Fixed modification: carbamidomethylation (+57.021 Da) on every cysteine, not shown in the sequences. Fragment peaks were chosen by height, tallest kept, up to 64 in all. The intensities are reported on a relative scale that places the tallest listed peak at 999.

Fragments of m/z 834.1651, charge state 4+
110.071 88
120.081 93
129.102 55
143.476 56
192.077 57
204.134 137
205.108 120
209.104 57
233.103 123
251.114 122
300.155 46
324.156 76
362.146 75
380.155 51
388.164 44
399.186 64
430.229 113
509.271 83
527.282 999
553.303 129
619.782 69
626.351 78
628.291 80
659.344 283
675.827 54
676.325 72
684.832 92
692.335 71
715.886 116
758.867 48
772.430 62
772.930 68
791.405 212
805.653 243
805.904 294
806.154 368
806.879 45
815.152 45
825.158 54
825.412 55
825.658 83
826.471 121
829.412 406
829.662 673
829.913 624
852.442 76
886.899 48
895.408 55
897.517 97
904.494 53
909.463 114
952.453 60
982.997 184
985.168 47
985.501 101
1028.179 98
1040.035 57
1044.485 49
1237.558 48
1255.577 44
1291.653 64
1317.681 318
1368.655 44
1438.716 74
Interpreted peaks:
527.282: y5
829.662: parent-18^4
829.913: parent-17^4
1317.681: y13
659.344: y13^2
982.997: y18^2
204.134: y2
553.303: y11^2
826.471: y8
715.886: y14^2
909.463: y17^2
430.229: y4
120.081: immonium F
110.071: immonium H
509.271: y5-18
626.351: y6
852.442: y16^2
324.156: PPE internal
676.325: b12-18^2
619.782: b11-18^2
772.930: y15^2 13C
772.430: y15^2
209.104: b2
129.102: y1-18
758.867: b13^2
886.899: b15-18^2
806.879: b14-18^2
388.164: NCL internal
Best hit: AHESVNK(+43.01)DFGQIFNCLLPDAHASLVPPEGK
Est. probability: 45%
Other contenders: something else (prob. 55%)
Observed mass: 3332.631 Da

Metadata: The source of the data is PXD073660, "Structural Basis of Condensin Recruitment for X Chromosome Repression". Sample origin: Caenorhabditis elegans. Conditions of this sample: treatment: BS3 cross-linking; dose: 0.5 mM BS3; extract: in-gel trypsin digest of cross-linked bands. Proteolysis: trypsin. Which instrument? Orbitrap Ascend.